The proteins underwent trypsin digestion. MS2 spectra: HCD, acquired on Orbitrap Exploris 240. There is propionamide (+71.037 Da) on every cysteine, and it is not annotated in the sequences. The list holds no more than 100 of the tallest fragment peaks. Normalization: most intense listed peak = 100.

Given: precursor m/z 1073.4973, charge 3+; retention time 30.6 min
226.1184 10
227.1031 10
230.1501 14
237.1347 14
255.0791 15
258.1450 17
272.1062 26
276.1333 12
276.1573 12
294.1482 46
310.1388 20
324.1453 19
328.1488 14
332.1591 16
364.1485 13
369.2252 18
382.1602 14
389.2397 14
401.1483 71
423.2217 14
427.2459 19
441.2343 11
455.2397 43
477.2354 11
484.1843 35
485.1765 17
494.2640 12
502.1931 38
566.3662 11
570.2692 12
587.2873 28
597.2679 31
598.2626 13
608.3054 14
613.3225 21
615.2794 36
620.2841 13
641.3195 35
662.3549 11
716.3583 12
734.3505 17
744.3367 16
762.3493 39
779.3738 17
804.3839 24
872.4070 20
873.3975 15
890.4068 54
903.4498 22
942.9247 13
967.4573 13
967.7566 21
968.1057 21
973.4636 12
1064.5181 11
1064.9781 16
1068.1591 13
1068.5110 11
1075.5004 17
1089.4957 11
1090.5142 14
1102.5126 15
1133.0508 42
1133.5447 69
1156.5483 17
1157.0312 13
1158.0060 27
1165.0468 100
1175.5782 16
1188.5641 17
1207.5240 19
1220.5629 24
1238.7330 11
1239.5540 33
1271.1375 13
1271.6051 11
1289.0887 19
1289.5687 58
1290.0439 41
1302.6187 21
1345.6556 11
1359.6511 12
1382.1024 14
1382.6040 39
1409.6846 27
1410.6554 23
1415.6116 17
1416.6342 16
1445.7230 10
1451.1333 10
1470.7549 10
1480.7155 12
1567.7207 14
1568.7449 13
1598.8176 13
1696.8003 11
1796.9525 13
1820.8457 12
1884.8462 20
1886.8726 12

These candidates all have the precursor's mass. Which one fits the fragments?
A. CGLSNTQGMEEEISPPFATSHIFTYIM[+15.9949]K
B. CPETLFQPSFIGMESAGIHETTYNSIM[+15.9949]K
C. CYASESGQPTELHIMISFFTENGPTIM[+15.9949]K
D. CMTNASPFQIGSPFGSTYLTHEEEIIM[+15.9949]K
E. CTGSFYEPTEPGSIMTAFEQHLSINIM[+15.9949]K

Answer B: CPETLFQPSFIGMESAGIHETTYNSIM[+15.9949]K. The b and y ions that match come to 1 for A, 22 for B, 2 for C, 2 for D and 1 for E.

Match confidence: confident
Labelled peaks:
- y(2), 294.1482
- y(4), 494.2640
- y(5), 608.3054
- y(7), 872.4070
- y(8), 973.4636
- y(9), 1102.5126
- y(10), 1239.5540
- y(10)²⁺, 620.2841
- y(12), 1409.6846
- y(13), 1480.7155
- y(14), 1567.7207
- y(15), 1696.8003
- y(17), 1884.8462
- y(17)²⁺, 942.9247
- y(21)²⁺, 1165.0468
- y(23)²⁺, 1302.6187
- b(2), 272.1062
- b(3), 401.1483
- b(4), 502.1931
- b(5), 615.2794
- b(6), 762.3493
- b(7), 890.4068
- y(2)-CH4SO, 230.1501
- y(4)-NH3, 477.2354
- y(17)-CH4SO, 1820.8457
- y(21)-CH4SO²⁺, 1133.0508
- y(22)-NH3²⁺, 1220.5629
- b(4)-H2O, 484.1843
- b(5)-H2O, 597.2679
- b(6)-H2O, 744.3367
- a(5), 587.2873
- a(6), 734.3505
- PET-H2O internal, 310.1388
- PET internal, 328.1488
- PSF internal, 332.1591
- PETL internal, 441.2343
- PETLFQ internal, 716.3583
- y(21)-CH4SO²⁺ isotope, 1133.5447